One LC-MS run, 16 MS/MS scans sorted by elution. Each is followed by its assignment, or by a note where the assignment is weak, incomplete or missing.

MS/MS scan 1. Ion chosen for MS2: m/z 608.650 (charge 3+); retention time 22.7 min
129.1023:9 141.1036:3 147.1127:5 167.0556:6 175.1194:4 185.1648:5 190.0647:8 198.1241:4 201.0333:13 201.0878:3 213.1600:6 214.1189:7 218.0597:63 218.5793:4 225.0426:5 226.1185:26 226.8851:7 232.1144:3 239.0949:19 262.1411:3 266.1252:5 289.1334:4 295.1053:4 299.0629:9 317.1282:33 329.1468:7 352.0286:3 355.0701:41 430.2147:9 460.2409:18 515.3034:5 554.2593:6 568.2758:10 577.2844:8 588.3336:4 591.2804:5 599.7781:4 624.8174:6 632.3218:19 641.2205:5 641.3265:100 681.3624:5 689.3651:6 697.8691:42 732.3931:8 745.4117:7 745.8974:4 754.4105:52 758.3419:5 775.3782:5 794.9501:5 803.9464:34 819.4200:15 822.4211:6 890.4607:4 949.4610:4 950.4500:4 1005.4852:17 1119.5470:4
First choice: GC[+57.0215]VLLPQGHHHKPTDK
Confidence: 0.98
Annotated peaks: 129.1023 y1-H2O, 147.1127 y1, 185.1648 int VL-CO, 190.0647 a2, 198.1241 int PQ-CO, 213.1600 int VL, 218.0597 b2, 226.1185 int PQ, 262.1411 y2, 289.1334 a3, 317.1282 b3, 430.2147 b4, 460.2409 y4, 588.3336 y5, 632.3218 y11-H2O++, 641.3265 y11++, 697.8691 y12++, 745.4117 y13-H2O++, 745.8974 y13-NH3++, 754.4105 y13++, 803.9464 y14++

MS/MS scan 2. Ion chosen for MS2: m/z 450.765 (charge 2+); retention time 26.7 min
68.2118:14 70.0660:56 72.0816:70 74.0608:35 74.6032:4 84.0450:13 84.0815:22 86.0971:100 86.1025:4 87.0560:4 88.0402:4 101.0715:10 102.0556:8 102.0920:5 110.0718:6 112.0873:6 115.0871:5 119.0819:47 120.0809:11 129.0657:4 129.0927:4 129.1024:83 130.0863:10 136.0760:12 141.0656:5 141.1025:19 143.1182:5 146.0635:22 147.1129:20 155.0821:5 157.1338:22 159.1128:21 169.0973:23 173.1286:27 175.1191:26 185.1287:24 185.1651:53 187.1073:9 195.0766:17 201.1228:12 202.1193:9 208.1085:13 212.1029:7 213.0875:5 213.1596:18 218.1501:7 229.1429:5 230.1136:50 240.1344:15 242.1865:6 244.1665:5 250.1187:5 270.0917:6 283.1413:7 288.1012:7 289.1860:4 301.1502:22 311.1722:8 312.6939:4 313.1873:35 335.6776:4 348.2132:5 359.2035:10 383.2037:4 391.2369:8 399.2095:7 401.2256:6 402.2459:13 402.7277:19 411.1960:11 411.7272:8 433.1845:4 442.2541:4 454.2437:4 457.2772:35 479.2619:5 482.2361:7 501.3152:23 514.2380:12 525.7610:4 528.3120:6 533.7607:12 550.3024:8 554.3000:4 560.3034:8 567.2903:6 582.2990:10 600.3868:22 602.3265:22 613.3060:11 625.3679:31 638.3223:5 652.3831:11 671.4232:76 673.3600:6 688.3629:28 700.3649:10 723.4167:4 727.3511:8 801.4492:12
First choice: TQAVVVQR
Confidence: 0.75
Annotated peaks: 72.0816 immonium V, 74.0608 a1, 84.0450 immonium Q-NH3, 101.0715 immonium Q, 112.0873 immonium R-NH3, 175.1191 y1, 202.1193 a2, 212.1029 b2-H2O, 213.0875 b2-NH3, 230.1136 b2, 283.1413 b3-H2O, 301.1502 b3, 402.2459 y3, 442.2541 precursor-NH3++, 501.3152 y4, 600.3868 y5, 671.4232 y6

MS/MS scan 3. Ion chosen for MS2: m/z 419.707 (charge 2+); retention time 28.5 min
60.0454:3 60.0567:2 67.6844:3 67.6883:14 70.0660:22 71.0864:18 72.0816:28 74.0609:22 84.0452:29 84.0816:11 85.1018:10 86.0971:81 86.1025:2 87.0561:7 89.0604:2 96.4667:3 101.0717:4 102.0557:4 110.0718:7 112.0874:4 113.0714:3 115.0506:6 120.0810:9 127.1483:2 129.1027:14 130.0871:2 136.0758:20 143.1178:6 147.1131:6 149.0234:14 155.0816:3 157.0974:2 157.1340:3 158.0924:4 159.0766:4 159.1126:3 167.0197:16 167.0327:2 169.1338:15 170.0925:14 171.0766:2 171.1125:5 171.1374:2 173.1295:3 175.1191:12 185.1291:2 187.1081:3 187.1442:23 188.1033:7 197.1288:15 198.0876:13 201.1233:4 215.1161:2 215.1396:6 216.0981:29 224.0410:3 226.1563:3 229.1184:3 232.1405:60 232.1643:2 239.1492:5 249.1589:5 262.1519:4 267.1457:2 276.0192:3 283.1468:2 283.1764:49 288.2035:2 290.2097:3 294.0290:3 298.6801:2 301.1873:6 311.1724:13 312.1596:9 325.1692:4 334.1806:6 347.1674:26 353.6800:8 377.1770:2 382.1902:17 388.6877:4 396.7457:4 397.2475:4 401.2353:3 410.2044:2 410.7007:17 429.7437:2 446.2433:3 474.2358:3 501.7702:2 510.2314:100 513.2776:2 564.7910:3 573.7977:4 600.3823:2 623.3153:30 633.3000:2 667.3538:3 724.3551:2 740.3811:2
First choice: GGTLYDGR
Confidence: 0.90
Annotated peaks: 74.0609 immonium T, 86.0971 immonium L/I, 87.0561 a2, 112.0874 immonium R-NH3, 115.0506 b2, 136.0758 immonium Y, 158.0924 y1-NH3, 159.0766 int GT, 175.1191 y1, 187.1442 int TL-CO, 188.1033 a3, 197.1288 int TL-H2O, 198.0876 b3-H2O, 215.1161 y2-NH3, 215.1396 int TL, 216.0981 b3, 232.1405 y2, 311.1724 b4-H2O, 312.1596 y5++, 347.1674 y3, 353.6800 y6-H2O++, 382.1902 y7-H2O++, 410.7007 precursor-H2O++, 474.2358 b5-H2O, 510.2314 y4, 623.3153 y5

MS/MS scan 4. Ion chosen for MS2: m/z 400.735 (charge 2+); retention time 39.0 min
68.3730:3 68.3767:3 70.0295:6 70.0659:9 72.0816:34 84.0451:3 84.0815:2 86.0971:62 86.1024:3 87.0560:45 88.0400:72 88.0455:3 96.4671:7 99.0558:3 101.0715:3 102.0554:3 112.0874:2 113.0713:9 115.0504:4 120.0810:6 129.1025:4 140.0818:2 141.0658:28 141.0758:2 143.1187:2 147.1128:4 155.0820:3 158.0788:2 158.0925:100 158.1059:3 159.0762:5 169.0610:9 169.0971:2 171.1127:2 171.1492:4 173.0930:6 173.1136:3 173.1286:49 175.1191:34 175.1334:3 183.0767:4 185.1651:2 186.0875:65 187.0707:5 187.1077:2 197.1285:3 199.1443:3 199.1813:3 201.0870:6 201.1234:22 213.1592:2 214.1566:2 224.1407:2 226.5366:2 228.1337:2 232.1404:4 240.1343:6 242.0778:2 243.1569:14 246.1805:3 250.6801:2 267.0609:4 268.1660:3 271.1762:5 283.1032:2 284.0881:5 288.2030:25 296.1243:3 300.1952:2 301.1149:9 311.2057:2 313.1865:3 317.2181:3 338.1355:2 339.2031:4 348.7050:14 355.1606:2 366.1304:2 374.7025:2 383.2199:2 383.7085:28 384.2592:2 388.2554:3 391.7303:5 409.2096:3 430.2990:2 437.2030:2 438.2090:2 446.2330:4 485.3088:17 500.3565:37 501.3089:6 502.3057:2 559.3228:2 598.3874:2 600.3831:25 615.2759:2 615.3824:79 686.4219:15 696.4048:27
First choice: NADVIIR
Confidence: 0.50
Annotated peaks: 72.0816 immonium V, 86.0971 immonium L/I, 87.0560 a1, 88.0400 immonium D, 112.0874 immonium R-NH3, 158.0925 a2, 159.0762 int AD-CO, 169.0610 b2-NH3, 175.1191 y1, 185.1651 int VI-CO, 186.0875 b2, 187.0707 int AD, 213.1592 int VI, 250.6801 y4++, 271.1762 y2-NH3, 283.1032 b3-H2O, 284.0881 b3-NH3, 288.2030 y2, 301.1149 b3, 384.2592 y3-NH3, 391.7303 precursor-H2O++, 500.3565 y4, 615.3824 y5, 686.4219 y6

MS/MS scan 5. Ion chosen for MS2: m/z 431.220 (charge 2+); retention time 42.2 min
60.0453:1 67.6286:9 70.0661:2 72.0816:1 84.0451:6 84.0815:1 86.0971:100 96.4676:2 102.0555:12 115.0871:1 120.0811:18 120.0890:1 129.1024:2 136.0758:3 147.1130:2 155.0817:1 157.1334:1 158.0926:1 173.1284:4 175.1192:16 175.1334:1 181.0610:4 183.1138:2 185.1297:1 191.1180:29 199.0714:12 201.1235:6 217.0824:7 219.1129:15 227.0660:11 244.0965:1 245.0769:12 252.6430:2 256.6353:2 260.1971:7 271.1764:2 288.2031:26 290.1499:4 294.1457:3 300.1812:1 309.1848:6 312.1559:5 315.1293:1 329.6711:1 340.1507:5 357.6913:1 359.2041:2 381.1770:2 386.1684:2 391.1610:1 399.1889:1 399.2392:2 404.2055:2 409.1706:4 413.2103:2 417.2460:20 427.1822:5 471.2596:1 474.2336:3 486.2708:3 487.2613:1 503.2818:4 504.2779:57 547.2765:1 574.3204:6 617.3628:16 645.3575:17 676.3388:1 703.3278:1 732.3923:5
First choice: EDLSEIR
Confidence: 0.95
Annotated peaks: 60.0453 immonium S, 84.0451 immonium E-H2O, 86.0971 immonium L/I, 102.0555 a1, 158.0926 y1-NH3, 173.1284 int LS-CO, 175.1192 y1, 183.1138 int LS-H2O, 201.1235 int LS, 217.0824 a2, 227.0660 b2-H2O, 245.0769 b2, 252.6430 y4++, 271.1764 y2-NH3, 288.2031 y2, 300.1812 y5-H2O++, 309.1848 y5++, 340.1507 b3-H2O, 357.6913 y6-H2O++, 399.2392 y3-H2O, 417.2460 y3, 427.1822 b4-H2O, 486.2708 y4-H2O, 504.2779 y4, 617.3628 y5, 732.3923 y6

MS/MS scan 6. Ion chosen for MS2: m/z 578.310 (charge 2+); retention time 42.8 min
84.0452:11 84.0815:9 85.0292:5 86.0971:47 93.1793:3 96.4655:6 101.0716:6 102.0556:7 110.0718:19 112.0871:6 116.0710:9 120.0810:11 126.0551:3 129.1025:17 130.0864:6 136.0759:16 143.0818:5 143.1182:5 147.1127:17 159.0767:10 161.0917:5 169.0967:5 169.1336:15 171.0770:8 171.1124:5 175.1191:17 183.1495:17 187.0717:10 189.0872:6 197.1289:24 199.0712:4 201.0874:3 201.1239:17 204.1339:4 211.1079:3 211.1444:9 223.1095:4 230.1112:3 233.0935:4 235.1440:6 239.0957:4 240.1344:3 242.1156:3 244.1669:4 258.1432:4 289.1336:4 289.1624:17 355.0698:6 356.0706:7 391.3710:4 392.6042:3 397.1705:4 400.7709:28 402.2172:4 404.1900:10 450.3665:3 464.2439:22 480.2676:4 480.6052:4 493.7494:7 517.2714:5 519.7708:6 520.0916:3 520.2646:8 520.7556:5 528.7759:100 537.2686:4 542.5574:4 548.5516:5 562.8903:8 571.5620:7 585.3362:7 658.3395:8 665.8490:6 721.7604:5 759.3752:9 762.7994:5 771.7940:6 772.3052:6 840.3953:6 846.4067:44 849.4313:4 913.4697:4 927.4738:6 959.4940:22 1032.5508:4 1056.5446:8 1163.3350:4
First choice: VPISNQIGGDR
Confidence: 0.95
Annotated peaks: 84.0452 immonium Q-NH3, 86.0971 immonium L/I, 101.0716 immonium Q, 112.0871 immonium R-NH3, 169.1336 a2, 175.1191 y1, 197.1289 b2, 404.1900 y4, 517.2714 y5, 519.7708 y10-H2O++, 520.2646 y10-NH3++, 528.7759 y10++, 759.3752 y7, 846.4067 y8, 959.4940 y9, 1056.5446 y10

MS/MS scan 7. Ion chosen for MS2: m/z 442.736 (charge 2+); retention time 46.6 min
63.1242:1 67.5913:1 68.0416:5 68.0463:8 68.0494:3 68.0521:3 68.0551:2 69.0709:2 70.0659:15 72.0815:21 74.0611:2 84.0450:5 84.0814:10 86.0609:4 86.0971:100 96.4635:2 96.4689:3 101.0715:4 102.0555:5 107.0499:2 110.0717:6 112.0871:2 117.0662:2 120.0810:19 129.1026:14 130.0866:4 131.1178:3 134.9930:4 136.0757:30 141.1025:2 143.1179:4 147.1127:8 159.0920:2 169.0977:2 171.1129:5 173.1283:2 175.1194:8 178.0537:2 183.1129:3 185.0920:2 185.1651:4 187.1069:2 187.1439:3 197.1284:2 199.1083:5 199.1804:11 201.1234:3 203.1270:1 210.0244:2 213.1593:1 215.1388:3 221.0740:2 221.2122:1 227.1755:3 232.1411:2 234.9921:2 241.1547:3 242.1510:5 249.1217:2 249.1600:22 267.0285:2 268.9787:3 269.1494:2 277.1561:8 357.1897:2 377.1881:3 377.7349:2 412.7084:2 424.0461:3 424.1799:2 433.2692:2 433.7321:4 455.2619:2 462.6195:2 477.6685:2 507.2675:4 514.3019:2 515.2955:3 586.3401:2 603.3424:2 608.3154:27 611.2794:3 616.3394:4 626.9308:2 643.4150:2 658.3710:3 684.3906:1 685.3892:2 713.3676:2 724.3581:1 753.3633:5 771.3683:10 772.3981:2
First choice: IYTFQGR
Confidence: 0.35
Annotated peaks: 74.0611 immonium T, 84.0450 immonium Q-NH3, 86.0971 immonium L/I, 101.0715 immonium Q, 112.0871 immonium R-NH3, 120.0810 immonium F, 136.0757 immonium Y, 175.1194 y1, 232.1411 y2, 249.1217 int TF, 249.1600 a2, 277.1561 b2, 377.1881 y6-H2O++, 433.7321 precursor-H2O++, 507.2675 y4, 608.3154 y5, 753.3633 y6-H2O

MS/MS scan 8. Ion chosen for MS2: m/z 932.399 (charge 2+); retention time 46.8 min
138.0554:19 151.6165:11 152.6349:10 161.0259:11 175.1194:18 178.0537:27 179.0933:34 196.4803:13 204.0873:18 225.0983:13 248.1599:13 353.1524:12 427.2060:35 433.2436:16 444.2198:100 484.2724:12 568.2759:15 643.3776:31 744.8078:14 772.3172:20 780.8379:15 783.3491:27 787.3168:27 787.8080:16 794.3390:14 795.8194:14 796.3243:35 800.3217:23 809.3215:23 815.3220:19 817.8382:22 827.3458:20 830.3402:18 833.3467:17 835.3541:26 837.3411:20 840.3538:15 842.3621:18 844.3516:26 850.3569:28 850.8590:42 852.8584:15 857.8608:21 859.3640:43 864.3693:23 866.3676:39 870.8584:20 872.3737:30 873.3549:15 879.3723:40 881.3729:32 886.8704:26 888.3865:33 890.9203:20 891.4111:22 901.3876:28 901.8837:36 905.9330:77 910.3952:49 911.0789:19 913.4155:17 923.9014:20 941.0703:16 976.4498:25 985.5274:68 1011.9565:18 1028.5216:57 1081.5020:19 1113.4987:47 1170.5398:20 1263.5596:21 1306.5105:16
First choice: no reliable match

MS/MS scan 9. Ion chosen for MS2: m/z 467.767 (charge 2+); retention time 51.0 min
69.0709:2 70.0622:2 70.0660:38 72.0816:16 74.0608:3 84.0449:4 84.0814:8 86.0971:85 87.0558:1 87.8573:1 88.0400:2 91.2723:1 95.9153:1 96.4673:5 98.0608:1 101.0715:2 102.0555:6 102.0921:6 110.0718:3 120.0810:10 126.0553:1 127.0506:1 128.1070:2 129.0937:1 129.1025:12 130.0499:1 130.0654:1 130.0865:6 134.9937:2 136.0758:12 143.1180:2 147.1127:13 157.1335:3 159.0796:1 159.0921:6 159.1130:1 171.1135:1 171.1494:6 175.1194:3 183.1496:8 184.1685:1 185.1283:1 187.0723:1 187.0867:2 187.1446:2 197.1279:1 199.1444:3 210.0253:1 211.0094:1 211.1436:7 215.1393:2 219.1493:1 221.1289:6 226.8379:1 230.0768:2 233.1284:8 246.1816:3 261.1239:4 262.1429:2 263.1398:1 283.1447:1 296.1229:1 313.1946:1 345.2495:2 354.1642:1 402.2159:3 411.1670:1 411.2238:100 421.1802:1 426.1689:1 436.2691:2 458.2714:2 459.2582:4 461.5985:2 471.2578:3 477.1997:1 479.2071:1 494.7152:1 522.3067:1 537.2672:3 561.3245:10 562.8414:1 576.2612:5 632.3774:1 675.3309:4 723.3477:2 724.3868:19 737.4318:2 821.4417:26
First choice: unassigned

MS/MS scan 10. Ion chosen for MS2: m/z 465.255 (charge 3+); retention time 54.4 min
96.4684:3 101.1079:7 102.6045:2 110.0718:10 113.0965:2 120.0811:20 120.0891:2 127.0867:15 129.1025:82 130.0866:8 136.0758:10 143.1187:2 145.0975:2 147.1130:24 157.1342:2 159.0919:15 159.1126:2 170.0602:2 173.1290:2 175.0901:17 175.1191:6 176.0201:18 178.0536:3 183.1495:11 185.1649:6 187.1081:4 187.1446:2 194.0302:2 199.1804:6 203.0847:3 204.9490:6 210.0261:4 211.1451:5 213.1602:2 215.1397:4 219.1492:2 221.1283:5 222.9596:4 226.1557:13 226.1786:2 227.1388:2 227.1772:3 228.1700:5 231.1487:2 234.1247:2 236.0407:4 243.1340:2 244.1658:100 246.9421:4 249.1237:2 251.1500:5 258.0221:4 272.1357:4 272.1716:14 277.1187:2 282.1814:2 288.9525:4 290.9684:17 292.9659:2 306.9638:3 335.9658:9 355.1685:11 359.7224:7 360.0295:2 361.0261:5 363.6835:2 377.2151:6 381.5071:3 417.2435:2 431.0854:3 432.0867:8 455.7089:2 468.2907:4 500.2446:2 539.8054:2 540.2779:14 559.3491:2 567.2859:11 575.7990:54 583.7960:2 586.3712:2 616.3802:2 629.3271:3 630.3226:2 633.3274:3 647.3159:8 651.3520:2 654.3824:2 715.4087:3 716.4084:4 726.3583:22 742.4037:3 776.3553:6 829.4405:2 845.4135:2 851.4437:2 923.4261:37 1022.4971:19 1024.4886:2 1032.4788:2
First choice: KVFEFIDRDPK
Confidence: 0.80
Annotated peaks: 101.1079 a1, 120.0811 immonium F, 129.1025 y1-H2O, 130.0866 y1-NH3, 147.1130 y1, 211.1451 b2-NH3, 226.1557 y2-H2O, 227.1388 y2-NH3, 228.1700 b2, 244.1658 y2, 500.2446 int IDRD, 567.2859 b9-NH3++, 575.7990 b9++, 583.7960 y9++, 630.3226 y5, 633.3274 y10++, 651.3520 b5

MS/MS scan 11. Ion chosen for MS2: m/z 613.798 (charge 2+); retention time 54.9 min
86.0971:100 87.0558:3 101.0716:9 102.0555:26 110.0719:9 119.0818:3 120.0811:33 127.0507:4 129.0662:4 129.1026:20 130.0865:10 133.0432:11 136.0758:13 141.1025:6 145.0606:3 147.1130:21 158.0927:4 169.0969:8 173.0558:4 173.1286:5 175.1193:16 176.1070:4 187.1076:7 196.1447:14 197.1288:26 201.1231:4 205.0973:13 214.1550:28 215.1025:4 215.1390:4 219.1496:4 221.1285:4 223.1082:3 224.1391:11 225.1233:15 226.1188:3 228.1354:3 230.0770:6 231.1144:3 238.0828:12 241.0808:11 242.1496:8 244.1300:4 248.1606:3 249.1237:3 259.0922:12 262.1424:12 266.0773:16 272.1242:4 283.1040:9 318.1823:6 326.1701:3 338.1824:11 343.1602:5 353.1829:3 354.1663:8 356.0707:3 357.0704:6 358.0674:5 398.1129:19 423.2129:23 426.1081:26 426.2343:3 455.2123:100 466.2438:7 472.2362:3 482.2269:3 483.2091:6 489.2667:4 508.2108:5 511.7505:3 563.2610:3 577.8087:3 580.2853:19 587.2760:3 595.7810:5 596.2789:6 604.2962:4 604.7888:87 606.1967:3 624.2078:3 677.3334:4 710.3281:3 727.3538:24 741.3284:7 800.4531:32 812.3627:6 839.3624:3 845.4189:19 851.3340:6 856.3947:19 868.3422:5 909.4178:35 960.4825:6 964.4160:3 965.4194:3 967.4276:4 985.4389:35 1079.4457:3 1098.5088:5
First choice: QLEEFNQYR
Confidence: 0.90
Annotated peaks: 86.0971 immonium L/I, 87.0558 immonium N, 101.0716 a1, 102.0555 immonium E, 120.0811 immonium F, 136.0758 immonium Y, 158.0927 y1-NH3, 175.1193 y1, 214.1550 a2, 224.1391 b2-H2O, 225.1233 b2-NH3, 241.0808 int EE-H2O, 242.1496 b2, 259.0922 int EE, 338.1824 y2, 353.1829 b3-H2O, 354.1663 b3-NH3, 466.2438 y3, 482.2269 b4-H2O, 483.2091 b4-NH3, 563.2610 y4-NH3, 580.2853 y4, 604.7888 precursor-H2O++, 710.3281 y5-NH3, 727.3538 y5, 839.3624 y6-NH3, 856.3947 y6, 967.4276 y7-H2O, 985.4389 y7

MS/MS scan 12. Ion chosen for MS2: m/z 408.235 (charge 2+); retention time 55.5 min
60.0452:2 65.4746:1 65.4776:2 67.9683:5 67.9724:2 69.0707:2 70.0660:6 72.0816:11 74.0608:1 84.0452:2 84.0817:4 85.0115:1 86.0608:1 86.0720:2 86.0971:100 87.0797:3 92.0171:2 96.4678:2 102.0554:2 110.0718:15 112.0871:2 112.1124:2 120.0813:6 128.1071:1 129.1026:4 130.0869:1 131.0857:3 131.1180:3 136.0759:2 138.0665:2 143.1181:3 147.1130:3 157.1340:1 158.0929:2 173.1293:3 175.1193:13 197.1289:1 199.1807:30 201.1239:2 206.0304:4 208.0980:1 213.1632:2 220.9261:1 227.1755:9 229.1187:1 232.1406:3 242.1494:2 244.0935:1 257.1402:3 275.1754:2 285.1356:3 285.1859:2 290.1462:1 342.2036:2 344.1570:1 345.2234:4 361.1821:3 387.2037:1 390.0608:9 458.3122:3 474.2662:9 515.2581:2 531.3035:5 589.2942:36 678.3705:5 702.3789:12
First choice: ILDLADR
Confidence: 0.65
Other candidates: IIDLADR (confidence 0.25)
Mass alone cannot separate the I and L versions.
Annotated peaks, taking the likeliest candidate: 86.0971 immonium L/I, 112.0871 immonium R-NH3, 158.0929 y1-NH3, 175.1193 y1, 199.1807 a2, 201.1239 int LD-CO, 227.1755 b2, 229.1187 int LD, 290.1462 y2, 342.2036 b3, 344.1570 y3-NH3, 361.1821 y3, 474.2662 y4, 589.2942 y5, 702.3789 y6

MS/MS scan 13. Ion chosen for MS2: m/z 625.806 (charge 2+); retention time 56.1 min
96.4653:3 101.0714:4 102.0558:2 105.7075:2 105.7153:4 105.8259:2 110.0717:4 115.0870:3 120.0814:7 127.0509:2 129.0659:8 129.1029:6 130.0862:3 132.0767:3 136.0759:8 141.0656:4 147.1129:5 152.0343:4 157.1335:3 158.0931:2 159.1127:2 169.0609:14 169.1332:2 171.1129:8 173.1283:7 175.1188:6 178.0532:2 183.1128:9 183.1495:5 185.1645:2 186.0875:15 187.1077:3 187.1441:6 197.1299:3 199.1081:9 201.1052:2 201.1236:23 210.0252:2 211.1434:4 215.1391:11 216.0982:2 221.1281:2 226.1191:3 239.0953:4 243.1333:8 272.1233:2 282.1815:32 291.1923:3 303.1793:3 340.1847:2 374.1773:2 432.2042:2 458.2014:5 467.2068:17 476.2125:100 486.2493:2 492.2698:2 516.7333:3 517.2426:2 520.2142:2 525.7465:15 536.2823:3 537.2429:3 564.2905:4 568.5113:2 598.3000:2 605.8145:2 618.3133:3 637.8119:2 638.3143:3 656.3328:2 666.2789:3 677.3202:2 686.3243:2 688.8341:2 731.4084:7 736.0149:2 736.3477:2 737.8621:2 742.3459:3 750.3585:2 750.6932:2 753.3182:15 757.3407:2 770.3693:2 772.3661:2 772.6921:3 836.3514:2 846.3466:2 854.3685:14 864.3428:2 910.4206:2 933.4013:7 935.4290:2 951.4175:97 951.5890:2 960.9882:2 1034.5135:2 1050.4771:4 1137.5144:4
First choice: not identified

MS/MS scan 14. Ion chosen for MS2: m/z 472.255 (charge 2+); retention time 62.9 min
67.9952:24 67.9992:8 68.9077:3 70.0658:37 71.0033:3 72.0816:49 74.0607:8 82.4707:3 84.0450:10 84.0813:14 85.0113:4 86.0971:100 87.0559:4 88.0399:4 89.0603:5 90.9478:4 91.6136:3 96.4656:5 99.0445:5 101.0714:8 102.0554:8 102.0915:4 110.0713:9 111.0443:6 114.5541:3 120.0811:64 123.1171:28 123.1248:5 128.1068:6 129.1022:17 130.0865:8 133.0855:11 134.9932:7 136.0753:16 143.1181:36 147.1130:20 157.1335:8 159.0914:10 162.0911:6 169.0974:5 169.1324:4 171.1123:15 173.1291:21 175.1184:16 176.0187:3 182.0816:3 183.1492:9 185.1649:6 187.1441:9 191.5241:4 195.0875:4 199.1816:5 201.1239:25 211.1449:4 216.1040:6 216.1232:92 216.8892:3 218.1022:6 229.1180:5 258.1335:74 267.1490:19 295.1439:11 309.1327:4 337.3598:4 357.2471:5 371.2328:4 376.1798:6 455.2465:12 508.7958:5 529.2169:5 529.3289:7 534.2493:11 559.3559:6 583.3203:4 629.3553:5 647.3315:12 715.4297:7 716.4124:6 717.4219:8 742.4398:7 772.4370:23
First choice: none found

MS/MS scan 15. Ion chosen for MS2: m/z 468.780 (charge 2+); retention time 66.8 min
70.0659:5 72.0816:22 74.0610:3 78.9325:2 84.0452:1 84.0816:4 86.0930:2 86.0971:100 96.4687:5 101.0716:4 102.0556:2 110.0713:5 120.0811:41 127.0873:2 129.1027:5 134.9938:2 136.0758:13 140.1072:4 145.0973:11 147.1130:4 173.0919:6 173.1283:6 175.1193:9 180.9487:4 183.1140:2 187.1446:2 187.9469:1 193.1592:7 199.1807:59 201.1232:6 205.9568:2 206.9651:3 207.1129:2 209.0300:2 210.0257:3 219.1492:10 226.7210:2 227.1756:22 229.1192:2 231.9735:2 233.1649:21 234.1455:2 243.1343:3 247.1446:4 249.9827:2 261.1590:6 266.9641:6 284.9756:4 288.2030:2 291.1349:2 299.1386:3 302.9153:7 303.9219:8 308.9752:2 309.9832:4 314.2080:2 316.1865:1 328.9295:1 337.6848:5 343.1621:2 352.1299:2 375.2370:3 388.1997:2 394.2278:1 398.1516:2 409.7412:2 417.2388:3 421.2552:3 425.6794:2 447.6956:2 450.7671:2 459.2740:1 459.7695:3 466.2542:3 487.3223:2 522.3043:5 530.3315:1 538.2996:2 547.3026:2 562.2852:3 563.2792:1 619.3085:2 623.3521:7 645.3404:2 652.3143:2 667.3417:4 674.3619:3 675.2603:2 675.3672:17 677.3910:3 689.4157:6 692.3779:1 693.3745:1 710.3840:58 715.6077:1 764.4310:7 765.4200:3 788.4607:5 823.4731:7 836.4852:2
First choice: LLSTTVFR
Confidence: 0.85
Annotated peaks: 72.0816 immonium V, 74.0610 immonium T, 86.0971 immonium L/I, 120.0811 immonium F, 173.1283 int LS-CO, 175.1193 y1, 183.1140 int LS-H2O, 199.1807 a2, 201.1232 int LS, 219.1492 int VF-CO, 227.1756 b2, 247.1446 int VF, 314.2080 b3, 421.2552 y3, 522.3043 y4, 623.3521 y5, 692.3779 y6-H2O, 710.3840 y6, 823.4731 y7

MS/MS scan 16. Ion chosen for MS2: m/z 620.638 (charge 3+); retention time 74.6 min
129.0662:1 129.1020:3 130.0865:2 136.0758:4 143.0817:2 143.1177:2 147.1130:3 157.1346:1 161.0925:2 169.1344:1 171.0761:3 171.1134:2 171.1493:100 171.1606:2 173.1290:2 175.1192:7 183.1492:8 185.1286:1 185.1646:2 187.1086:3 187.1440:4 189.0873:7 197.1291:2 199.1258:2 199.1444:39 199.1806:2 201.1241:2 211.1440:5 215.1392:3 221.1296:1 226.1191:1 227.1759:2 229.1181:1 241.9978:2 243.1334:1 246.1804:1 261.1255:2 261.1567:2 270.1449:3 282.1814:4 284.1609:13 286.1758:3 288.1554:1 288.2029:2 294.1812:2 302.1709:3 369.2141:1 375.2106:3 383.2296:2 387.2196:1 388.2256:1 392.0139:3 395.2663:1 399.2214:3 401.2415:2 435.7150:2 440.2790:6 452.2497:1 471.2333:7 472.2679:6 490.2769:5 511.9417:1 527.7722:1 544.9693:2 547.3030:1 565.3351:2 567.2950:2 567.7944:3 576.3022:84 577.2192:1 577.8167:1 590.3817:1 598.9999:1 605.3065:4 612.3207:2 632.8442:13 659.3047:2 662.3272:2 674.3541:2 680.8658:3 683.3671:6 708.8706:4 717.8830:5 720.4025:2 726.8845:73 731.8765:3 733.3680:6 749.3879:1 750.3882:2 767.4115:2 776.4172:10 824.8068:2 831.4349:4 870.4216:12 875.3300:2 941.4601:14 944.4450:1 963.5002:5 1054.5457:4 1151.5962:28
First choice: no reliable match

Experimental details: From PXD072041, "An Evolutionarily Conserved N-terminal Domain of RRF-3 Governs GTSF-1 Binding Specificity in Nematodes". Organisms in this study: Caenorhabditis briggsae and Pristionchus pacificus. Conditions of this sample: material: whole animals (gravid adults); genotype: wild type; treatment: IgG control (rabbit IgG); time: adult; extract: immunoprecipitation. enzyme=trypsin. The instrument in this experiment was Q Exactive Plus; ions were fragmented by HCD.